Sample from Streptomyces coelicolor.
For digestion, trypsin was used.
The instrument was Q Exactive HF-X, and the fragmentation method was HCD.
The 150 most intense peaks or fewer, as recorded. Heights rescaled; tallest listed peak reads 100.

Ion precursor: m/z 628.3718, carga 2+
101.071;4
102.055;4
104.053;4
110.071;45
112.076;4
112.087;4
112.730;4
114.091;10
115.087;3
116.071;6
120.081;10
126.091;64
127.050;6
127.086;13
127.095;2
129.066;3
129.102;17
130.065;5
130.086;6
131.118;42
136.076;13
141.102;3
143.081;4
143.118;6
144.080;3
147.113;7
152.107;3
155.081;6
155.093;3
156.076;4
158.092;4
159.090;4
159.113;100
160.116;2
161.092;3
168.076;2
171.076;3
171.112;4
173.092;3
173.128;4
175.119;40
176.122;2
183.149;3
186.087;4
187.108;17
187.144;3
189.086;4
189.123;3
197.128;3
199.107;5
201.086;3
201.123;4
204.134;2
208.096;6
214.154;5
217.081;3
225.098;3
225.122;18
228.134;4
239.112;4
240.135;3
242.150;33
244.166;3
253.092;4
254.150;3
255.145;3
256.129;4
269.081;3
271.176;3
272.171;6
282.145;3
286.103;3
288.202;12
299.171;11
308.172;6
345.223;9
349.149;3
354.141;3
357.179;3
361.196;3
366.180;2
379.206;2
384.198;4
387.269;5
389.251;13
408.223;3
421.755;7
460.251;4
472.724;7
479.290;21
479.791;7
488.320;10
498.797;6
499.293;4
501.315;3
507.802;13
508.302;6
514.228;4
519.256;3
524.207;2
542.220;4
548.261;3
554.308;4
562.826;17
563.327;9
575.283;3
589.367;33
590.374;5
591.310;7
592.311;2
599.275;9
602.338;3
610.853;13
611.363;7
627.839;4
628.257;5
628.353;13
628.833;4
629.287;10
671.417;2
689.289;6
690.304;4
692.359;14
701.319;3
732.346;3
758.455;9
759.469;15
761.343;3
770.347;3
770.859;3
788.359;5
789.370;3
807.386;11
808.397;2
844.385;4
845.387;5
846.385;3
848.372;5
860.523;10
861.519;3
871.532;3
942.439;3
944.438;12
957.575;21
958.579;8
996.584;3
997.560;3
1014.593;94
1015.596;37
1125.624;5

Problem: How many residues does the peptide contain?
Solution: 11 residues.

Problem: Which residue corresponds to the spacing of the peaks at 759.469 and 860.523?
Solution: The distance between the peaks is 101.054, which fits the residue mass of threonine (T), 101.048.

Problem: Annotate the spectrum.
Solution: 175.119 y1+, 288.202 y2+, 387.269 y3+, 488.320 y4+, 589.367 y5+, 759.469 y6+, 860.523 y7+, 957.575 y8+, 479.290 y8++, 1014.593 y9+, 507.802 y9++, 242.150 b2+, 299.171 b3+, 158.092 y1-NH3+, 421.755 y7-H2O++, 996.584 y9-H2O+, 997.560 y9-NH3+, 498.797 y9-H2O++, 499.293 y9-NH3++, 1125.624 y10-NH3+, 562.826 y10-H2O++, 225.122 b2-NH3+, 282.145 b3-NH3+, 214.154 a2+, 271.176 a3+, 256.129 internal GPT, 101.071 imm. Q, 112.087 imm. R-NH3, 126.091 imm. K(ac)-NH3, 143.118 imm. K(ac), 127.095 imm. K(ac)-NH3 isotope, 176.122 y1+ isotope, 479.791 y8++ isotope, 508.302 y9++ isotope, 563.327 y10-H2O++ isotope, 590.374 y5+ isotope, 861.519 y7+ isotope, 958.579 y8+ isotope, 1015.596 y9+ isotope

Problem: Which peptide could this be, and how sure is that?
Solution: LQGPTK[+42.0106]TTVLR, probability 99%

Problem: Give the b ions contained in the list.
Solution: b2 and b3.

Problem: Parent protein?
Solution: DNA polymerase III subunit alpha (dnaE, Q9Z618), residues 1142 to 1152.

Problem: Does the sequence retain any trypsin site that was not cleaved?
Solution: None.